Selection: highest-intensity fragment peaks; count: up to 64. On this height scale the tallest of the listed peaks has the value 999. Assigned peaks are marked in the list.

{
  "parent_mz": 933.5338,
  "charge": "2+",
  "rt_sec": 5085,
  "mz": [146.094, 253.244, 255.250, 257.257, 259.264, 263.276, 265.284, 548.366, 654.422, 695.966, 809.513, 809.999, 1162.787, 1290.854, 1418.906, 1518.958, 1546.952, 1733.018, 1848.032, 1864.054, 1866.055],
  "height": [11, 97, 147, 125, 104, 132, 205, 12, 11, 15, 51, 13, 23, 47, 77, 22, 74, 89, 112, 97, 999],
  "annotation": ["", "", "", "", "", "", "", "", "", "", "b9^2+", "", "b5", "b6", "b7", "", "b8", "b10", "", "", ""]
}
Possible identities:
- [+304.2071]-K[+304.2071]IQALQQQADD (fairly high)
Molecular formula: C68[13C]14H138N18[15N]4O26; Monoisotopic mass: 1865.0504 Da; Mass error: +1.4 ppm; Bond coverage: 6 of 10; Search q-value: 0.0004; From protein: Tropomyosin 4 (Tpm4, A0A8C2QIX5); Organism: Cricetulus griseus; Observed mass: 1865.053 Da

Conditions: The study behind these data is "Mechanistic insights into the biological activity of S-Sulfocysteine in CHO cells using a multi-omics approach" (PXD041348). Organism of origin: Cricetulus griseus. The proteins underwent trypsin digestion. Analysis was carried out on timsTOF Pro.